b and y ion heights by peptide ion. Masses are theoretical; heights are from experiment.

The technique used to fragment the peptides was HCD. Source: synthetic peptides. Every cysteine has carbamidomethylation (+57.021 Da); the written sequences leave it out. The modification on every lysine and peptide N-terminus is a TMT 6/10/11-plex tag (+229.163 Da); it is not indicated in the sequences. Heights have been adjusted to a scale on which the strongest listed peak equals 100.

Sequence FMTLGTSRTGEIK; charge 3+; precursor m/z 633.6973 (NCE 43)
376.276 100 y1
377.239 53 b1
489.360 45 y2
508.279 35 b2
510.306 5 y7++
560.830 4 y8++
562.310 6 b8++
589.341 7 y9++
609.327 57 b3
618.402 10 y3
645.883 7 y10++
675.424 32 y4
696.406 9 y11++
705.866 13 b11++
722.411 21 b4
761.927 11 y12++
776.472 26 y5
779.432 21 b5
880.480 10 b6
967.512 3 b7

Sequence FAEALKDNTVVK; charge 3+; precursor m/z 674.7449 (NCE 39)
376.276 100 y1
377.239 54 b1
448.276 28 b2
475.344 61 y2
559.852 21 b6++
574.413 24 y3
577.318 43 b3
617.366 90 b7++
631.398 17 y7++
648.355 29 b4
687.940 13 y8++
723.458 25 y9++
724.911 27 b9++
761.440 19 b5
774.445 25 b10++
787.980 12 y10++
789.503 36 y5
823.498 27 y11++
823.980 34 b11++
904.530 16 y6
1233.724 2 b7
1261.788 2 y7

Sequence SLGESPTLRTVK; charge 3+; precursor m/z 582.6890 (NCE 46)
317.202 52 b1
366.750 2 y4++
376.276 69 y1
423.292 6 y5++
430.286 28 b2
475.344 32 y2
487.308 37 b3
522.342 6 y7++
565.858 18 y8++
576.392 52 y3
585.838 8 b9++
616.350 100 b4
636.361 2 b10++
658.890 7 y10++
685.896 3 b11++
703.382 72 b5
732.493 2 y4
800.435 3 b6
845.577 2 y5
901.483 18 b7
1014.567 6 b8
1043.677 5 y7
1130.709 3 y8
1316.774 5 y10

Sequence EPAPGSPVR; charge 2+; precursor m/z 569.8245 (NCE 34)
175.119 30 y1
359.213 100 b1
527.303 20 b3
612.346 20 y6
768.409 20 b6
780.436 90 y8
964.530 10 b8

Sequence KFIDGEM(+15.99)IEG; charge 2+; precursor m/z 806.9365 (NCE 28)
205.082 2 y2
318.166 4 y3
465.201 3 y4
510.318 3 b5++
574.839 44 b6++
587.428 8 b1
648.357 100 b7++
651.265 2 y6
704.899 59 b8++
734.497 4 b2
769.420 72 b9++
847.581 6 b3
962.608 12 b4
1019.629 1 b5
1148.672 8 b6
1295.707 3 b7

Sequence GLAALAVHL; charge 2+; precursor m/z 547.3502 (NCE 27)
269.161 100 y2
368.229 10 y3
400.276 1 b2
439.266 3 y4
471.313 2 b3
481.803 90 b8++
542.350 7 b4
552.350 1 y5
655.434 10 b5
726.471 35 b6
825.540 64 b7

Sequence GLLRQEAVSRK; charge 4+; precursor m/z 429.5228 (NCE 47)
266.692 2 y2++
287.192 94 b1
310.208 5 y3++
335.234 36 b4++
359.742 4 y4++
376.276 46 y1
395.261 14 y5++
399.263 18 b5++
400.276 100 b2
439.272 2 y9+++
447.272 5 b10+++
459.782 6 y6++
463.785 47 b6++
499.303 15 b7++
513.360 24 b3
523.811 6 y7++
548.837 2 b8++
592.353 4 b9++
601.862 5 y8++
669.461 3 b4
926.562 1 b6
997.599 1 b7
1046.616 1 y7

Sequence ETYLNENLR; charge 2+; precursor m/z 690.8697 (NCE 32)
175.119 100 y1
288.203 16 y2
359.213 78 b1
402.246 65 y3
460.260 49 b2
531.289 11 y4
623.324 100 b3
645.331 22 y5
736.408 81 b4
758.416 26 y6
850.451 56 b5
921.479 27 y7
979.493 50 b6
1022.527 69 y8
1093.536 46 b7
1206.620 25 b8

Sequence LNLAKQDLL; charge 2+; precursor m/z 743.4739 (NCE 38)
343.254 26 b1
457.297 19 b2
499.842 10 b5++
563.871 10 b6++
570.381 10 b3
621.385 100 b7++
641.418 12 b4
677.927 12 b8++
845.529 7 y5
916.567 9 y6
1029.651 3 y7
1143.693 9 y8

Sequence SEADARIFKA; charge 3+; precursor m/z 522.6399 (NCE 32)
430.227 2 b6++
432.287 2 y5++
446.245 2 b2
447.313 3 y2
467.805 100 y6++
517.282 2 b3
560.837 2 y8++
594.381 5 y3
632.309 60 b4
707.465 5 y4

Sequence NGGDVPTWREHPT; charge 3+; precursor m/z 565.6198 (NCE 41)
217.118 43 y2
344.213 6 b1
401.235 4 b2
458.256 8 b3
512.254 1 y8++
573.283 100 b4
606.820 11 b9++
639.321 1 y5
671.341 10 b10++
672.351 16 b5
739.871 8 b11++
769.404 2 b6
825.400 5 y6
870.452 4 b7
926.448 5 y7
1023.501 7 y8
1056.531 1 b8
1294.617 1 y11

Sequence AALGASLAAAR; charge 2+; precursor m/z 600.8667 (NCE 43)
175.119 100 y1
246.156 11 y2
301.207 68 b1
317.193 13 y3
372.244 67 b2
388.230 14 y4
485.328 30 b3
501.314 6 y5
542.350 34 b4
588.346 9 y6
613.387 47 b5
659.383 9 y7
700.419 95 b6
716.405 33 y8
813.503 23 b7
829.489 21 y9
884.540 22 b8
900.526 33 y10
955.577 7 b9

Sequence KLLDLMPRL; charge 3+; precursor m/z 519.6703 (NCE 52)
132.102 3 y1
288.203 3 y2
294.218 19 b1++
350.760 16 b2++
385.256 14 y3
407.302 9 b3++
464.815 100 b4++
516.296 50 y4
521.357 6 b5++
587.428 7 b1
629.380 19 y5
744.407 5 y6
857.491 4 y7
928.623 6 b4

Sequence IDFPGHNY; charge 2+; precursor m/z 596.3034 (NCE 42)
182.081 4 y1
296.124 2 y2
343.254 13 b1
433.183 3 y3
448.745 2 b6++
458.281 100 b2
587.257 2 y5
605.350 64 b3
702.402 22 b4
759.424 98 b5